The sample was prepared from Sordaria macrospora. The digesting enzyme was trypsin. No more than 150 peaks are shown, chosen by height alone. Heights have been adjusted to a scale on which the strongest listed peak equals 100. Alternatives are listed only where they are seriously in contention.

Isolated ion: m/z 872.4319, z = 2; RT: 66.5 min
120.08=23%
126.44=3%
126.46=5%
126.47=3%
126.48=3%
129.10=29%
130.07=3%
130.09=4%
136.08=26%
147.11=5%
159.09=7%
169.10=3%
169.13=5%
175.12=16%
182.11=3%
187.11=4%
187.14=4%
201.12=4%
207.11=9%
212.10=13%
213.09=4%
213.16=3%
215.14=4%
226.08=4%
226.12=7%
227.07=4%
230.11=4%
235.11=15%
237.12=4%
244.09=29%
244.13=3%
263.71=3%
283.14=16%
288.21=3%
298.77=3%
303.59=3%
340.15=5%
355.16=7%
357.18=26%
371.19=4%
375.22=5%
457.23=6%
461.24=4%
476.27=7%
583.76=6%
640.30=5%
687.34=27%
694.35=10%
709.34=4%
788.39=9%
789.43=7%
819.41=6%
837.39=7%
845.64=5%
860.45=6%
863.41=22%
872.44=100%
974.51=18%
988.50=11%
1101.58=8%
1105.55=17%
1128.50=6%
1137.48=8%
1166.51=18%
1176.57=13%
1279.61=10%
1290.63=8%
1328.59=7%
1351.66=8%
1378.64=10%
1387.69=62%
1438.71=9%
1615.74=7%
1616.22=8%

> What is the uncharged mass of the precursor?
From (m/z − 1.00728) × 2 we get 1742.849 Da.

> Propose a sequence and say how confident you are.
QDLPNAMNAAEITDKL - firm

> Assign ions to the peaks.
b2-H2O at 226.08 | b2-NH3 at 227.07 | b2 at 244.09 | int. PNA at 283.14 | b3-NH3 at 340.15 | b3 at 357.18 | y3 at 375.22 | y4 at 476.27 | y13++ at 694.35 | y7 at 789.43 | y8 at 860.45 | precursor-H2O++ at 863.41 | y9 at 974.51 | y10 at 1105.55 | b11-H2O at 1137.48 | y11 at 1176.57 | y12 at 1290.63 | y13 at 1387.69